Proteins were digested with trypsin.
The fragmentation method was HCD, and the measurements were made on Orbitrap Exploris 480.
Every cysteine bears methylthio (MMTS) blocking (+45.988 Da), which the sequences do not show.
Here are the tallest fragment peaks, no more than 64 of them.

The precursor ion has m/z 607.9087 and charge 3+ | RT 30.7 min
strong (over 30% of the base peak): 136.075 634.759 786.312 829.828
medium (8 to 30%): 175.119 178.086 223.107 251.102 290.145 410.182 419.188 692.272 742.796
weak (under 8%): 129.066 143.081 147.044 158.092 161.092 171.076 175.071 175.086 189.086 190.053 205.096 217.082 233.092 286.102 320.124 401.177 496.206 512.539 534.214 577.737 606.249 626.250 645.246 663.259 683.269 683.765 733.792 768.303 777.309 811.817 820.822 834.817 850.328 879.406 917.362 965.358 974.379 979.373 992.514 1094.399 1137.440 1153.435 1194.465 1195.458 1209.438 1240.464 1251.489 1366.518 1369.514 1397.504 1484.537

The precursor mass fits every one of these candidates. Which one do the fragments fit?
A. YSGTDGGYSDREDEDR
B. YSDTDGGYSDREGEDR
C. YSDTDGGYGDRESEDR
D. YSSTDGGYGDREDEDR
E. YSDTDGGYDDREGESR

YSSTDGGYGDREDEDR, listed as D. Matched ions (b and y): 9 for A, 6 for B, 6 for C, 15 for D and 4 for E.

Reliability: near certain
Assignments: 136.075: immonium Y | 158.092: y1-NH3 | 161.092: int ST-CO | 171.076: int ST-H2O | 175.071: int SS | 175.119: y1 | 189.086: int ST | 217.082: int TD | 223.107: a2 | 233.092: b2-H2O | 251.102: b2 | 290.145: y2 | 320.124: b3-H2O | 401.177: y3-H2O | 410.182: y6++ | 419.188: y3 | 496.206: y8++ | 534.214: y4 | 577.737: y9++ | 606.249: y10++ | 626.250: y11-NH3++ | 634.759: y11++ | 645.246: y5-H2O | 663.259: y5 | 683.269: y12-H2O++ | 683.765: y12-NH3++ | 692.272: y12++ | 733.792: y13-H2O++ | 742.796: y13++ | 777.309: y14-H2O++ | 786.312: y14++ | 820.822: y15-H2O++ | 829.828: y15++ | 917.362: y7-NH3 | 974.379: y8-NH3 | 1137.440: y9-NH3 | 1194.465: y10-NH3 | 1251.489: y11-NH3 | 1366.518: y12-NH3